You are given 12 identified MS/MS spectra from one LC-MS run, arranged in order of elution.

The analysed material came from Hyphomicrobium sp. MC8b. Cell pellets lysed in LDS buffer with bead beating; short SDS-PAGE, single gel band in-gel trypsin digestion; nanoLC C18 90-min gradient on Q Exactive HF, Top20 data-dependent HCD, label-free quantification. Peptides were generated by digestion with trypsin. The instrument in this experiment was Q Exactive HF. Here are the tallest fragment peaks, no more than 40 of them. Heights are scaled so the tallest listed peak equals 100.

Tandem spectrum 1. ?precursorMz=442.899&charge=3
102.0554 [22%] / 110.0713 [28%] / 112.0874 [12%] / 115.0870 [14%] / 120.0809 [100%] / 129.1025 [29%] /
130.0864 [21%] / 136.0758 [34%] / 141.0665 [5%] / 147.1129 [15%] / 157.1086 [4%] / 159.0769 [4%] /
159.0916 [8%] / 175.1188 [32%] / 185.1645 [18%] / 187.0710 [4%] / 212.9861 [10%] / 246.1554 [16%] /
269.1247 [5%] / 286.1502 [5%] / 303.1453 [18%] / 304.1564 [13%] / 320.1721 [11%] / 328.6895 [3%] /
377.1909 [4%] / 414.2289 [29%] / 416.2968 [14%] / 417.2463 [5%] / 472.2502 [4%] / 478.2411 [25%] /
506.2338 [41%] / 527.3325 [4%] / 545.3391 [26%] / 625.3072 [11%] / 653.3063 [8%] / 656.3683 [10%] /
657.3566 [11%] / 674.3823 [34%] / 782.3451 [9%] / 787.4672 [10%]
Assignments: 147.1129 (y1 +K), 416.2968 (y3 +RL), 545.3391 (y4 +E), 674.3823 (y5 +E), 320.1721 (b2 +YR), 377.1909 (b3 +G), 506.2338 (b4 +E), 653.3063 (b5 +F), 782.3451 (b6 +E), 129.1025 (y1-18), 130.0864 (y1-17), 527.3325 (y4-18), 656.3683 (y5-18), 657.3566 (y5-17), 328.6895 (y5-18^2), 303.1453 (b2-17), 478.2411 (a4), 625.3072 (a5), 159.0769 (GE-28 internal), 187.0710 (GE internal), 286.1502 (ER internal), 102.0554 (immonium E), 112.0874 (immonium R-17), 120.0809 (immonium F), 136.0758 (immonium Y)
Possible identities:
1. YRGEFEERLK (very strong)
Formula: C59H91N17O18

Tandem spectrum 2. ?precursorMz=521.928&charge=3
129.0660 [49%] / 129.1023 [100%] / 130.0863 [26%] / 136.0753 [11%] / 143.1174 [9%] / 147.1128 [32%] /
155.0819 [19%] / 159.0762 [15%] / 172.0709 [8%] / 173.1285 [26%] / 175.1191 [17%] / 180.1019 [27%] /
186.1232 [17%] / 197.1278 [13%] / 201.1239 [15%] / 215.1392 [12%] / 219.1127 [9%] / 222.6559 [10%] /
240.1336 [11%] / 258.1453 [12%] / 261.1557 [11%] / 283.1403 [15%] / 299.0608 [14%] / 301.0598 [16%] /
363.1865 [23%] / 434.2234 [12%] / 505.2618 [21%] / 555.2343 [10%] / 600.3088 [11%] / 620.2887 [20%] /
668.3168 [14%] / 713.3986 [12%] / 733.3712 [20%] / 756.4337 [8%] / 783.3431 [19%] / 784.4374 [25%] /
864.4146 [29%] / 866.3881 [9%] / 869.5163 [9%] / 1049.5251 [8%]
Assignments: 147.1128 (y1 +K), 363.1865 (y3 +SE), 434.2234 (y4 +A), 505.2618 (y5 +A), 620.2887 (y6 +D), 733.3712 (y7 +I), 864.4146 (y8 +M), 1049.5251 (y10 +GK), 129.0660 (b2 +GA), 129.1023 (y1-18), 130.0863 (y1-17), 258.1453 (y2-18)
Possible identities:
1. GAASLDGKMIDAASEK (very strong)
Formula: C64H110N18O25S

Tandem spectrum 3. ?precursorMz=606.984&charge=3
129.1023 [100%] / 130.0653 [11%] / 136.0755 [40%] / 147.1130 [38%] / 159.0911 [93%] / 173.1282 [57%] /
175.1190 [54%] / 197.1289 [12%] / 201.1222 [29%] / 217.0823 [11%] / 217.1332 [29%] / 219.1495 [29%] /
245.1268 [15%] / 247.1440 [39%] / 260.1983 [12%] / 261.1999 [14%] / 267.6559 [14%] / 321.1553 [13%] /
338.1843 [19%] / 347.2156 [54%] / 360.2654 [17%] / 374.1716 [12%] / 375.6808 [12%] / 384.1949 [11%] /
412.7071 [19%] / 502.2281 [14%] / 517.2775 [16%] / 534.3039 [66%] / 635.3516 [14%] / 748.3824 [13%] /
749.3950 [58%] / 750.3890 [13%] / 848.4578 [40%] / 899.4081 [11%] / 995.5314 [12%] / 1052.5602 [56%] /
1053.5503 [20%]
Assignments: 175.1190 (y1 +R), 338.1843 (y2 +Y), 534.3039 (y4 +PV), 267.6559 (y4^2), 635.3516 (y5 +T), 749.3950 (y6 +N), 848.4578 (y7 +V), 995.5314 (y8 +F), 1052.5602 (y9 +G), 384.1949 (b6^2), 412.7071 (b7^2 +G), 321.1553 (y2-17), 517.2775 (y4-17), 375.6808 (b6-17^2), 197.1289 (PV internal), 217.1332 (PF-28 internal), 219.1495 (FV-28 internal), 245.1268 (PF internal), 247.1440 (FV internal), 374.1716 (PFE internal), 502.2281 (PFEQ internal), 136.0755 (immonium Y)
Possible identities:
1. KPFEQHGFVNTPVYR (very strong)
Formula: C85H123N23O22

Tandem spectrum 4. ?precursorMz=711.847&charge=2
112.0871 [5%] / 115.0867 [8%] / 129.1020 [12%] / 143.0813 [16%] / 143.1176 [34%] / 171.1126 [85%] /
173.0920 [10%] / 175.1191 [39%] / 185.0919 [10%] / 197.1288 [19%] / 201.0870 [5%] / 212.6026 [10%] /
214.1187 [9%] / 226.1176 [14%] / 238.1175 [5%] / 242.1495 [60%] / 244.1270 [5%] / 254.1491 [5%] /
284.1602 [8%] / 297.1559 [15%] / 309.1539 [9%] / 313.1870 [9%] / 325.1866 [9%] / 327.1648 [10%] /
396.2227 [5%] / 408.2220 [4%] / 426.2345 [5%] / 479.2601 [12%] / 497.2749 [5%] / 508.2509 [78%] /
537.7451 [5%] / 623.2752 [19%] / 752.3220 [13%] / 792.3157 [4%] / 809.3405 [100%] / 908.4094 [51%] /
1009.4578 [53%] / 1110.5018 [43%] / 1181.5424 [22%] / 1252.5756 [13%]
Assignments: 175.1191 (y1 +R), 508.2509 (y4 +GFE), 623.2752 (y5 +D), 752.3220 (y6 +E), 809.3405 (y7 +G), 908.4094 (y8 +V), 1009.4578 (y9 +T), 1110.5018 (y10 +T), 1181.5424 (y11 +A), 1252.5756 (y12 +A), 171.1126 (b2 +VA), 242.1495 (b3 +A), 313.1870 (b4 +A), 792.3157 (y7-17), 396.2227 (b5-18), 497.2749 (b6-18), 143.1176 (a2), 115.0867 (AA-28 internal), 143.0813 (AA internal), 173.0920 (AT internal), 214.1187 (AAA internal), 226.1176 (AAT-18 internal), 244.1270 (AAT internal), 112.0871 (immonium R-17)
Possible identities:
1. VAAATTVGEDGFER (very strong)
Formula: C60H95N17O23

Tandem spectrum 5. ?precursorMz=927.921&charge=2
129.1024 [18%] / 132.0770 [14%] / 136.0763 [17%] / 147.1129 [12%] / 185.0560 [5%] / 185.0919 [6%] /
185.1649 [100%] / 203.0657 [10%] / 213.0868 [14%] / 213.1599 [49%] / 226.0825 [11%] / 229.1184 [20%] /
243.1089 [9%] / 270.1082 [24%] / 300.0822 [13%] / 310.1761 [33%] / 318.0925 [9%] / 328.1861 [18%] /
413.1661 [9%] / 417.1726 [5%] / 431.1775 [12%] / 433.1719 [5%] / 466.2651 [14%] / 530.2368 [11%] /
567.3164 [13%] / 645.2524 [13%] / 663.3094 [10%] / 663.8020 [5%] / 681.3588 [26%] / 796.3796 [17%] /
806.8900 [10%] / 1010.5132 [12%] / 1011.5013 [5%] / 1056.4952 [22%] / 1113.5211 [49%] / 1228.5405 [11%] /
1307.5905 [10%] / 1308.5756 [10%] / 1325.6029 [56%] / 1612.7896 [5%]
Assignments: 147.1129 (y1 +K), 310.1761 (y2 +Y), 466.2651 (y4 +GV), 567.3164 (y5 +T), 681.3588 (y6 +N), 796.3796 (y7 +D), 1056.4952 (y9 +PY), 1113.5211 (y10 +G), 1228.5405 (y11 +D), 1325.6029 (y12 +P), 663.3094 (y12^2), 213.1599 (b2 +VL), 328.1861 (b3 +D), 530.2368 (b5 +SD), 129.1024 (y1-18), 1307.5905 (y12-18), 1308.5756 (y12-17), 185.1649 (a2), 185.0560 (DS-18 internal), 185.0919 (DP-28 internal), 203.0657 (DS internal), 213.0868 (DP internal), 229.1184 (LD internal), 270.1082 (PDG internal), 300.0822 (DSD-18 internal), 318.0925 (DSD internal), 431.1775 (LDSD internal), 433.1719 (DGPY internal), 645.2524 (PDGPYD internal), 136.0763 (immonium Y)
Possible identities:
1. VLDSDPDGPYDNTGVYK (very strong)
Formula: C81H119N19O31

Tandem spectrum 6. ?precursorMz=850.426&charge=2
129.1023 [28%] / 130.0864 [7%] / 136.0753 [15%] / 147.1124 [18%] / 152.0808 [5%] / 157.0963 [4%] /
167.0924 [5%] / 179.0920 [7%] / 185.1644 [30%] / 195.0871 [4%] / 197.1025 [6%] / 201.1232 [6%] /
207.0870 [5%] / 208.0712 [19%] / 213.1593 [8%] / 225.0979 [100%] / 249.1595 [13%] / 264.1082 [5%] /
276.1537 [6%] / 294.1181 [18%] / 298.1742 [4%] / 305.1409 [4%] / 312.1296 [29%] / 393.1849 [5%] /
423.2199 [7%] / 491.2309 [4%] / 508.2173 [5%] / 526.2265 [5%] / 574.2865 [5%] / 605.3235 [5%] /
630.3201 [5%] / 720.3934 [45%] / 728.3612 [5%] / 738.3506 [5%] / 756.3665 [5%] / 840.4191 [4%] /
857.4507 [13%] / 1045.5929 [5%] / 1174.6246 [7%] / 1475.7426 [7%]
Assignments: 147.1124 (y1 +K), 276.1537 (y2 +E), 423.2199 (y3 +F), 720.3934 (y6 +PSL), 857.4507 (y7 +H), 1174.6246 (y10 +FGI), 1475.7426 (y13 +SVD), 225.0979 (b2 +SH), 312.1296 (b3 +S), 526.2265 (b5 +VD), 129.1023 (y1-18), 130.0864 (y1-17), 605.3235 (y5-18), 840.4191 (y7-17), 207.0870 (b2-18), 294.1181 (b3-18), 393.1849 (b4-18), 508.2173 (b5-18), 197.1025 (a2), 201.1232 (SL internal), 298.1742 (PSL internal), 574.2865 (PSLFE internal)
Possible identities:
1. SHSVDFGIHPSLFEK (very strong)
Formula: C78H114N20O23

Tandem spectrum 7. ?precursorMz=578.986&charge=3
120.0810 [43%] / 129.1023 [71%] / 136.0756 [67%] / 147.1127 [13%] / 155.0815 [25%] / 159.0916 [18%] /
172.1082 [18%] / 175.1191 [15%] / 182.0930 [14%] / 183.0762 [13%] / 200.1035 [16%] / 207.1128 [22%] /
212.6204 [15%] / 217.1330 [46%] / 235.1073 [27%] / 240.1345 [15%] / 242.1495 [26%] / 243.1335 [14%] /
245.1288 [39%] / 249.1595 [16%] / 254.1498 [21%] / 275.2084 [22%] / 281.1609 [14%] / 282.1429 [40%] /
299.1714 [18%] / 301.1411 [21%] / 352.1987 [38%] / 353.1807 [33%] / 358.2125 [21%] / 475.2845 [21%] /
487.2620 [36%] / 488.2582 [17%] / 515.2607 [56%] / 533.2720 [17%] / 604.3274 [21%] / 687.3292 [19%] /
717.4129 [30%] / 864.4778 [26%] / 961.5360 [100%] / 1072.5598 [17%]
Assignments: 147.1127 (y1 +K), 275.2084 (y2 +K), 475.2845 (y4 +AE), 604.3274 (y5 +E), 717.4129 (y6 +L), 864.4778 (y7 +F), 961.5360 (y8 +P), 200.1035 (b2 +QA), 299.1714 (b3 +V), 533.2720 (b5 +AY), 129.1023 (y1-18), 1072.5598 (y9-17), 182.0930 (b2-18), 183.0762 (b2-17), 281.1609 (b3-18), 282.1429 (b3-17), 352.1987 (b4-18), 353.1807 (b4-17), 515.2607 (b5-18), 172.1082 (a2), 207.1128 (AY-28 internal), 217.1330 (PF-28 internal), 235.1073 (AY internal), 242.1495 (LQ internal), 243.1335 (LE internal), 245.1288 (PF internal), 358.2125 (PFL internal), 120.0810 (immonium F), 136.0756 (immonium Y)
Possible identities:
1. QAVAYLQPFLEAEKK (very strong)
Formula: C81H127N19O23

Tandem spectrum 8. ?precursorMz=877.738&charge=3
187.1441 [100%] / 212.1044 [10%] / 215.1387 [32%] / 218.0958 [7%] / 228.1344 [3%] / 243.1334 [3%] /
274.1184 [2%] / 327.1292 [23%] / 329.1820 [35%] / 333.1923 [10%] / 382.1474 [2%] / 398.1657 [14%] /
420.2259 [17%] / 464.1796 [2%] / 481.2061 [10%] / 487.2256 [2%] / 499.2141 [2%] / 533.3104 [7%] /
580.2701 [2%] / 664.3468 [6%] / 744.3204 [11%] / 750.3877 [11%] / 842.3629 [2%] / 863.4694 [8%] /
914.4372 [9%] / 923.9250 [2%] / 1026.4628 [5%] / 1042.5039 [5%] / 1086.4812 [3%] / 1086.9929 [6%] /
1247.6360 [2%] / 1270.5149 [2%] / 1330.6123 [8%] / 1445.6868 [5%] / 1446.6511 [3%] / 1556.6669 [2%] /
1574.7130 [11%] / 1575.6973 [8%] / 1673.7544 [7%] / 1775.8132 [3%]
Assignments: 333.1923 (y2 +WK), 420.2259 (y3 +S), 533.3104 (y4 +L), 664.3468 (y5 +M), 914.4372 (y7 +SY), 1042.5039 (y8 +Q), 1330.6123 (y10 +C[+57.0215]K), 1574.7130 (y12 +ED), 1673.7544 (y13 +V), 1086.4812 (y18^2), 215.1387 (b2 +TI), 329.1820 (b3 +N), 1556.6669 (y12-18), 187.1441 (a2), 212.1044 (PN internal), 228.1344 (IN internal), 274.1184 (SW internal), 327.1292 (PND internal), 398.1657 (PNDA internal), 499.2141 (PNDAT internal)
Possible identities:
1. TINMPNDATVEDC[+57.0215]KQSYMLSWK (very strong)
Formula: C112H175N29O38S3

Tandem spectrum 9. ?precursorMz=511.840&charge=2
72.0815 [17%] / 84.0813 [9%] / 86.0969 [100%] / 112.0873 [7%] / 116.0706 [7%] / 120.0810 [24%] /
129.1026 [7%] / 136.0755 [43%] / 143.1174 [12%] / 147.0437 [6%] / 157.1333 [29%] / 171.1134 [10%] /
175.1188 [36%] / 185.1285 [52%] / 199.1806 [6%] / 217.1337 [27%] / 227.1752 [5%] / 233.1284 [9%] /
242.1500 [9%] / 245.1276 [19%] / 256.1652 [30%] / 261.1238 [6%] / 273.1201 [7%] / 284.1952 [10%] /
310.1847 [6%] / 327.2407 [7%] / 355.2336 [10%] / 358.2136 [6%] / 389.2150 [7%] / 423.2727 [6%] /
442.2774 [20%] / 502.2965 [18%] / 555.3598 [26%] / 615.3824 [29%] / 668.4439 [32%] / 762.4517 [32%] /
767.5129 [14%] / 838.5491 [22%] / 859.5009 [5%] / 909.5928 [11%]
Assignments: 116.0706 (y1 +P), 442.2774 (y4 +GLR), 555.3598 (y5 +L), 668.4439 (y6 +I), 767.5129 (y7 +V), 838.5491 (y8 +A), 909.5928 (y9 +A), 185.1285 (b2 +IA), 256.1652 (b3 +A), 355.2336 (b4 +V), 157.1333 (a2), 327.2407 (a4), 143.1174 (AV-28 internal), 171.1134 (AV internal), 199.1806 (IL-28 internal), 227.1752 (IL internal), 242.1500 (AAV internal), 284.1952 (AVI internal), 72.0815 (immonium V), 86.0969 (immonium L/I), 112.0873 (immonium R-17)
Possible identities:
1. IAAVILGLRP (very strong)
Formula: C48H87N13O11
Looks chimeric with: YPFLLVDR, 2+, precursor 511.79. Ions: 175.1188 (y1), 261.1238 (b2), 389.2150 (y3), 502.2965 (y4), 615.3824 (y5), 762.4517 (y6), 859.5009 (y7)

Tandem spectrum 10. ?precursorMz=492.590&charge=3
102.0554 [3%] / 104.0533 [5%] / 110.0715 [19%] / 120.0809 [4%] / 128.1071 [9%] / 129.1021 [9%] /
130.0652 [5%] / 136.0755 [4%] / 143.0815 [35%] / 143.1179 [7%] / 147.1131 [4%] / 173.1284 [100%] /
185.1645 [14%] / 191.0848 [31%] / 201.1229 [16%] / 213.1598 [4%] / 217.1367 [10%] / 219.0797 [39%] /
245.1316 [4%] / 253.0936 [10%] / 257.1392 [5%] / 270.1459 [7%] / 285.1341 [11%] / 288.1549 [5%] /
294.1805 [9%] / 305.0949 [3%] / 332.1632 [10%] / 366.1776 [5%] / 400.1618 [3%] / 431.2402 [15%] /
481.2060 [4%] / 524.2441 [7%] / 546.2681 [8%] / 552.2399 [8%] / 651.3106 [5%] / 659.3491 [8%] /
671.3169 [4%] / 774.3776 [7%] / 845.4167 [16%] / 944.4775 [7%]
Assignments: 147.1131 (y1 +K), 294.1805 (y2 +F), 431.2402 (y3 +H), 546.2681 (y4 +D), 659.3491 (y5 +I), 774.3776 (y6 +D), 845.4167 (y7 +A), 944.4775 (y8 +V), 201.1229 (b2 +SL), 288.1549 (b3 +S), 129.1021 (y1-18), 270.1459 (b3-18), 173.1284 (a2), 185.1645 (LV-28 internal), 191.0848 (SM-28 internal), 213.1598 (LV internal), 217.1367 (ML-28 internal), 219.0797 (SM internal), 245.1316 (ML internal), 253.0936 (DH internal), 257.1392 (HF-28 internal), 285.1341 (HF internal), 332.1632 (LSM internal), 366.1776 (IDH internal), 400.1618 (DHF internal), 481.2060 (DIDH internal), 104.0533 (immonium M), 110.0715 (immonium H), 120.0809 (immonium F)
Possible identities:
1. SLSMLVADIDHFK (very strong)
Formula: C66H106N16O20S

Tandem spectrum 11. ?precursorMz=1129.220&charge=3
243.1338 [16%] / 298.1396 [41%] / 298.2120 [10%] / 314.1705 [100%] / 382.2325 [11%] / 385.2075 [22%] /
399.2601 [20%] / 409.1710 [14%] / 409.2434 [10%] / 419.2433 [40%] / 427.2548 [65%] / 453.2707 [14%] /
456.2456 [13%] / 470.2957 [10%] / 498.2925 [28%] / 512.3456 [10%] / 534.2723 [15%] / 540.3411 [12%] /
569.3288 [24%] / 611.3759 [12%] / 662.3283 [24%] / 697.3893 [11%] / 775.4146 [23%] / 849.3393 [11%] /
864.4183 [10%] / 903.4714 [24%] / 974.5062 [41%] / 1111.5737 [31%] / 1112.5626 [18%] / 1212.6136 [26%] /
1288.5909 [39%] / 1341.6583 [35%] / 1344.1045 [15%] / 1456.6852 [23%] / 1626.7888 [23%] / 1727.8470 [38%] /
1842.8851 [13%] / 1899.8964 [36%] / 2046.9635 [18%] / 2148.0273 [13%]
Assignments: 419.2433 (y3 +LMR), 534.2723 (y4 +D), 662.3283 (y5 +Q), 775.4146 (y6 +I), 903.4714 (y7 +Q), 974.5062 (y8 +A), 1111.5737 (y9 +H), 1212.6136 (y10 +T), 1341.6583 (y11 +E), 1456.6852 (y12 +D), 1626.7888 (y14 +GL), 1727.8470 (y15 +T), 864.4183 (y15^2), 1842.8851 (y16 +D), 1899.8964 (y17 +G), 2046.9635 (y18 +F), 2148.0273 (y19 +T), 243.1338 (EL internal), 298.2120 (LIA internal), 427.2548 (ELIA internal)
Possible identities:
1. LGELIAVQPDAMTFGDTGLDETHAQIQDLMR (very strong)
Formula: C145H233N39O50S2

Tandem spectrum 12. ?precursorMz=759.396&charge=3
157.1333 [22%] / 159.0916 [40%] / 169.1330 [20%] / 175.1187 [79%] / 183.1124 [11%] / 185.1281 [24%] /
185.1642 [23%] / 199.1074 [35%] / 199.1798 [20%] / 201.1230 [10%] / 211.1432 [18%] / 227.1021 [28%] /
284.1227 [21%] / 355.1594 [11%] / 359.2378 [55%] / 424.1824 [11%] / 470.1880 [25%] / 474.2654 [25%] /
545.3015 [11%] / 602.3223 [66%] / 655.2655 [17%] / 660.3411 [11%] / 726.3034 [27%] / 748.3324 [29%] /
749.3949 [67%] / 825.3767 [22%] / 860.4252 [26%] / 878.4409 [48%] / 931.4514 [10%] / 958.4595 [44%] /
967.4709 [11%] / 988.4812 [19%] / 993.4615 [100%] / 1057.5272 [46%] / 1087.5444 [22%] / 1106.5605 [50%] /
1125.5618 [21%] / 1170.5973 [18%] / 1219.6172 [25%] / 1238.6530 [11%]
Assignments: 175.1187 (y1 +R), 359.2378 (y3 +AL), 474.2654 (y4 +D), 545.3015 (y5 +A), 602.3223 (y6 +G), 749.3949 (y7 +F), 878.4409 (y8 +E), 993.4615 (y9 +D), 1106.5605 (y10 +I), 1219.6172 (y11 +L), 748.3324 (b7), 958.4595 (b9 +PL), 1057.5272 (b10 +V), 1170.5973 (b11 +L), 860.4252 (y8-18), 199.1074 (b2-17), 157.1333 (AL-28 internal), 185.1281 (AL internal), 211.1432 (PL internal)
Possible identities:
1. SKGNVM[+15.9949]DPLVLIDEFGADALR (strong)
Formula: C99H162N26O33S